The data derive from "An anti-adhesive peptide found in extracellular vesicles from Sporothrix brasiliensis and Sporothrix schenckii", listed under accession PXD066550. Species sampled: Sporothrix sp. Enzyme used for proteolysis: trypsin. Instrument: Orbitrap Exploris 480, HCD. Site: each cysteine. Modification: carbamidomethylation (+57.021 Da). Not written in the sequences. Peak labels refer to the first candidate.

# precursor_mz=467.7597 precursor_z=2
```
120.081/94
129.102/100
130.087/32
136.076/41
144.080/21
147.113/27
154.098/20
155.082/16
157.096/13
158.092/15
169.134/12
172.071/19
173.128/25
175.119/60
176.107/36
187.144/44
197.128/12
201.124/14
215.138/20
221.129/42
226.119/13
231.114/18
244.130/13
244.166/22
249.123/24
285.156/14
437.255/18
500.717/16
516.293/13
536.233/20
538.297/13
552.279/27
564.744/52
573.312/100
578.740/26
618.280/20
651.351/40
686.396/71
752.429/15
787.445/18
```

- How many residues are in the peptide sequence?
  It contains 9 residues.

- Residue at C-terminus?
  Arginine, symbol R.

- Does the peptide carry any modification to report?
  No, none.

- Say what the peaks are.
  120.081 (imm F) | 158.092 (y1-NH3) | 175.119 (y1) | 221.129 (a2) | 231.114 (b2-H2O) | 249.123 (b2) | 285.156 (VGQ internal) | 516.293 (y5) | 573.312 (y6) | 686.396 (y7) | 787.445 (y8)

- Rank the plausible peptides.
  FTIGGVGQR
Certainty: 0.99
Next best: nothing close